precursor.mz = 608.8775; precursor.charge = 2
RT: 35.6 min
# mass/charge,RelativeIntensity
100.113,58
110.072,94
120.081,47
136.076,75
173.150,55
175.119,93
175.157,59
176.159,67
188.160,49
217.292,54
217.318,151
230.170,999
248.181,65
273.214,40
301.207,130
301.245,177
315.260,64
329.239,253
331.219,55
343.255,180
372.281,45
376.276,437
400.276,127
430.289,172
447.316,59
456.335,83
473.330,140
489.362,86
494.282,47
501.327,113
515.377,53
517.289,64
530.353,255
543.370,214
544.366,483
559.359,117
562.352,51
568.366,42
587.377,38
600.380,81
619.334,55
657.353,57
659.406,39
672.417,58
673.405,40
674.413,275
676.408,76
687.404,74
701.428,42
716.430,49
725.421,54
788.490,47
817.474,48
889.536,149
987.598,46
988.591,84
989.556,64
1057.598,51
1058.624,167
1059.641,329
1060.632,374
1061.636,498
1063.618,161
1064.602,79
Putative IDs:
1) (tmt)-AVTWPGK(tmt) - 95%
PTMs: a TMT 6/10/11-plex tag on the N-terminus and a TMT 6/10/11-plex tag on K7 | Elemental formula: C52[13C]8H95N11[15N]2O13 | Calculated mass: 1215.7381 Da | Explained intensity: 30% | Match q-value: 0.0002 | Taxon: Rattus norvegicus | Residues whose order the peaks leave open: P5-G6
Ion assignments: 230.17 [tag ion] | 273.21 [a1] | 301.21 [b1] | 372.28 [a2] | 376.28 [y1] | 400.28 [b2] | 473.33 [a3] | 501.33 [b3] | 530.35 [y3] | 659.41 [a4] | 687.40 [b4] | 716.43 [y4] | 817.47 [y5]

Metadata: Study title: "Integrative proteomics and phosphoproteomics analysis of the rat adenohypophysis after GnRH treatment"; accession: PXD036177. Sample organism: Rattus norvegicus. Sample conditions: material: adenohypophysis; multiplexed conditions: negative control and GnRH (gonadorelin) treated. The sample was digested using trypsin. Mass spectrometer: Q Exactive HF. Fragmentation method: HCD.